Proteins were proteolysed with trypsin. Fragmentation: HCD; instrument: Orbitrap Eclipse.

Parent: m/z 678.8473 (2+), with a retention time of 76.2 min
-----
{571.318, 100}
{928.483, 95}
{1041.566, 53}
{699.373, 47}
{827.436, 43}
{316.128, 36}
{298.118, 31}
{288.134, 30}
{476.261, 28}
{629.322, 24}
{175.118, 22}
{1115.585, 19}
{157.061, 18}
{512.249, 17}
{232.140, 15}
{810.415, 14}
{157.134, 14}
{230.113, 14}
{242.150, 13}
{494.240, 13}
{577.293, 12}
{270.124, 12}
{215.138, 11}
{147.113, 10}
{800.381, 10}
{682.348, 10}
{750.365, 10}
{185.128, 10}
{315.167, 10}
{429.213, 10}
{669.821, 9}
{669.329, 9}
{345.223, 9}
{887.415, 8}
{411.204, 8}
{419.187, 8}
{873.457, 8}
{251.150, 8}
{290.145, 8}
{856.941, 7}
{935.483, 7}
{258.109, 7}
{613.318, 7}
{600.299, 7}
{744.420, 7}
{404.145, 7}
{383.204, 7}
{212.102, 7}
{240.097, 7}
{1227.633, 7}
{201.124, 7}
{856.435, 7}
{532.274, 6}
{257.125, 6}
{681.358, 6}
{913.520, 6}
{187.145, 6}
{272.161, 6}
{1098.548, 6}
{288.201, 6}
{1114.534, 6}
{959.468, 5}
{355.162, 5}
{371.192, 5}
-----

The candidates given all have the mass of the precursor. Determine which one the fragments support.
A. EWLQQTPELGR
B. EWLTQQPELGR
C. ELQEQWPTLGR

Final answer: B, EWLTQQPELGR.

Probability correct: 99%
Identified fragments:
175.118  y1
187.145  LT-CO internal
212.102  TQ-H2O internal
215.138  LT internal
230.113  TQ internal
232.140  y2
257.125  QQ internal
288.134  a2
298.118  b2-H2O
316.128  b2
345.223  y3
355.162  QPE internal
411.204  b3-H2O
429.213  b3
512.249  b4-H2O
571.318  y5
682.348  y6-NH3
699.373  y6
810.415  y7-NH3
827.436  y7
928.483  y8
1041.566  y9
1227.633  y10
Likely also present: LQELEGQIADLK [z=2] - y1 147.113, b2 242.150, b3 371.192, b5 613.318, y7 744.420, y10 1115.585